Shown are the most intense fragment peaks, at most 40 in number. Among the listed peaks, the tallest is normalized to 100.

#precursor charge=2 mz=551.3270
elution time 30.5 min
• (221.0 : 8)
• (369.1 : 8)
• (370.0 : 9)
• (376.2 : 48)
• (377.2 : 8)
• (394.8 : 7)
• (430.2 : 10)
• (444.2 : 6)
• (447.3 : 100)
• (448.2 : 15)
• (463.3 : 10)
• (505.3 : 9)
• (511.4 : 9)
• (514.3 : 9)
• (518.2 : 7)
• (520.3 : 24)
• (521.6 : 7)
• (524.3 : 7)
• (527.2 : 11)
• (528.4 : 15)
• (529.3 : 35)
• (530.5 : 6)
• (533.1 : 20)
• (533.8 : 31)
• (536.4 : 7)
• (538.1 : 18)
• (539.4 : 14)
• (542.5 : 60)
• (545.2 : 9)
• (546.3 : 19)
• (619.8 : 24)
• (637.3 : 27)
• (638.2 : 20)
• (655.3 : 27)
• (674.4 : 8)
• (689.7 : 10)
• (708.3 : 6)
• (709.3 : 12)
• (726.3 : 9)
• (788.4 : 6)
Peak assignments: y1 at 376.2, y1 isotope at 377.2, y5^2+ at 394.8, y2-NH3 or y6^2+ at 430.2, y2 at 447.3, y2 isotope at 448.2, y3-H2O at 528.4, y3-NH3 at 529.3, b5-H2O at 538.1, precursor-H2O^2+ at 542.5, y3 at 546.3, b6-H2O at 637.3, b6 at 655.3, y4 at 674.4, b7-H2O at 708.3, b7-NH3 at 709.3, b7 at 726.3, y5 at 788.4
Best hit: ELANQVAK[TMT6plex] (confidence 99%)
PTMs: a TMT 6/10/11-plex tag on K8 | Intensity explained: 62% | Protein: ATP-dependent RNA helicase DDX50 (DDX50, Q9BQ39) | Protein's organism: Homo sapiens | Neutral mass: 1100.639 Da | Residues whose order the peaks leave open: E1-A3

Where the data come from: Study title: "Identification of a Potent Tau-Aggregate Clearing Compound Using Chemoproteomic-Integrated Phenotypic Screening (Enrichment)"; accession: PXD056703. The sample was obtained from Homo sapiens. The sample: strain: SH-SY5Y; material: cell lysate; extract: streptavidin enrichment of probe-labelled proteins. Digestion of the proteins employed trypsin. Spectra were recorded on Orbitrap Fusion Lumos using CID fragmentation. The fragment scans are low resolution (about ±0.5 m/z).